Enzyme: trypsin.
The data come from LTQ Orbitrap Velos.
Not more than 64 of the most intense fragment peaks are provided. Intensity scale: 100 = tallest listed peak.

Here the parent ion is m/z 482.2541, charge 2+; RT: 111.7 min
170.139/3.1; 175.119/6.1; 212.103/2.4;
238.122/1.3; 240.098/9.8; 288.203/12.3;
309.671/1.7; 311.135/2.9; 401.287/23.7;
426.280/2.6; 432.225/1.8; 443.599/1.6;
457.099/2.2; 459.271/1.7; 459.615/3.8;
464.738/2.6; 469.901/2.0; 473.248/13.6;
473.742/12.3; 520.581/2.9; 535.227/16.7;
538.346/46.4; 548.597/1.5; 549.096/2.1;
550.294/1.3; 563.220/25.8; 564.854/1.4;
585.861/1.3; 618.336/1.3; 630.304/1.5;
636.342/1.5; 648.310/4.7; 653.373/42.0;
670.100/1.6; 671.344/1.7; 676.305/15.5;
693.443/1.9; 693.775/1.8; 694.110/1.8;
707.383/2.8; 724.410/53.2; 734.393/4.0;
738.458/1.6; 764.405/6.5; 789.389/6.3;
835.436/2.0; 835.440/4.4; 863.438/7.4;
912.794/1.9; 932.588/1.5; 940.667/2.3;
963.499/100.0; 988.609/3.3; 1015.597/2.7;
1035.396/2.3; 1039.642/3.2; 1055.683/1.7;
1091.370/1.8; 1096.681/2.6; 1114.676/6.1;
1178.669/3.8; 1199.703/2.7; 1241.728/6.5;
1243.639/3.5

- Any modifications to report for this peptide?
  Yes, record cyclisation to pyroglutamate on the N-terminus.

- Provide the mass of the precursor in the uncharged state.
  That works out to 962.494 Da: (m/z − 1.00728) × 2.

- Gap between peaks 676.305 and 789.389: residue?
  For a gap of 113.084, the match is leucine or isoleucine (L/I), with residue mass 113.084.

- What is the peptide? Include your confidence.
  [Gln->pyro-Glu]-QQADHLLR
Confidence: very strong
Runners-up: none

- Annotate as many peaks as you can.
  175.119 → y1
212.103 → a2
240.098 → b2
288.203 → y2
311.135 → b3
401.287 → y3
473.248 → p-H2O^2
473.742 → p-NH3^2
535.227 → a5
538.346 → y4
563.220 → b5
636.342 → y5-NH3
648.310 → a6
653.373 → y5
676.305 → b6
707.383 → y6-NH3
724.410 → y6
789.389 → b7
835.440 → y7-NH3
963.499 → p

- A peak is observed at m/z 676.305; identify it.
  m/z 676.305 is identified as b6, representing the first 6 residues (QQADHL), charge 1+.